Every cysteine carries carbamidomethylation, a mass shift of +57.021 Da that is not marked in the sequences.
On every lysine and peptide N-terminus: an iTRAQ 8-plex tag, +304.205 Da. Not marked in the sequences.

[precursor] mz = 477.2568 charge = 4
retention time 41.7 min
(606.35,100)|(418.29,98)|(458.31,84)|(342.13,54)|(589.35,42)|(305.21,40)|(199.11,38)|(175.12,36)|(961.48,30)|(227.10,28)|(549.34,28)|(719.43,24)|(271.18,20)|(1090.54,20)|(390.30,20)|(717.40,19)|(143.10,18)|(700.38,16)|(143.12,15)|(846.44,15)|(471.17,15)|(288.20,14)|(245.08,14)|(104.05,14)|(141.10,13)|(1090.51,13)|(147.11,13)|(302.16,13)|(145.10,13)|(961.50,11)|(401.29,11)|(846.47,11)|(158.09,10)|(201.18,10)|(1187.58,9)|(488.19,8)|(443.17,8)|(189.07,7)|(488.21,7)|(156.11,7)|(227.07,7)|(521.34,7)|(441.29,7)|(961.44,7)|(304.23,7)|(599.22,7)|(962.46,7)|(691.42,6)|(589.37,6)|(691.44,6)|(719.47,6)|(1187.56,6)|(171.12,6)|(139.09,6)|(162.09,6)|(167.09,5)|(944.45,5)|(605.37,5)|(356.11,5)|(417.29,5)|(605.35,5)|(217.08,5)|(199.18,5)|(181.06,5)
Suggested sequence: IMGIPEDEQMGLLR, very strong, 99%
Mods: only the fixed ones; Elemental formula: C75[13C]7H140N21[15N]O25S2; Error: -1.3 ppm; Intensity explained: 68%; Cleavages seen: 13 of 13; Measured neutral mass: 1904.998 Da
What each peak is:
b3 606.35
b1 418.29
y4 458.31
internal PED 342.13
y5 589.35
y1 175.12
y8 961.48
internal PE 227.10
b2 549.34
b4 719.43
y2-NH3 271.18
a1 390.30
y6 717.40
y6-NH3 700.38
y7 846.44
internal PEDE 471.17
y2 288.20
internal ED 245.08
imm M 104.05
y9 1090.51
y3 401.29
y1-NH3 158.09
y10 1187.58
internal ED-H2O 227.07
a2 521.34
y4-NH3 441.29
a4 691.44
y8-NH3 944.45
internal ED-CO 217.08

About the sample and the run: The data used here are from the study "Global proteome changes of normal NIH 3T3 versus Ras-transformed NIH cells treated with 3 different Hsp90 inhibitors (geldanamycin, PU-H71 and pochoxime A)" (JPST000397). The sample analysed here came from Mus musculus. An isogenic pair of normal and Ras-transformed NIH-3T3 mouse fibroblasts was used to test how three chemically different Hsp90 inhibitors (geldanamycin, PU-H71, pochoxime A) change the proteome, and whether transformed cells are more sensitive. Cells were treated at IC25 doses or with DMSO for 24 h, and the eight conditions were multiplexed with iTRAQ 8-plex in three biological experiments, each fractionated before LC-MS/MS. Sample details: material: cultured fibroblast cells; time: 24 h treatment; medium: DMEM with 10% fetal bovine serum; mixed in run: normal NIH-3T3 and Ras-transformed NIH-3T3 cells treated with vehicle (DMSO), geldanamycin, PU-H71 or pochoxime A. Protease used: trypsin. The mass spectrometer used for acquisition was TripleTOF 5600.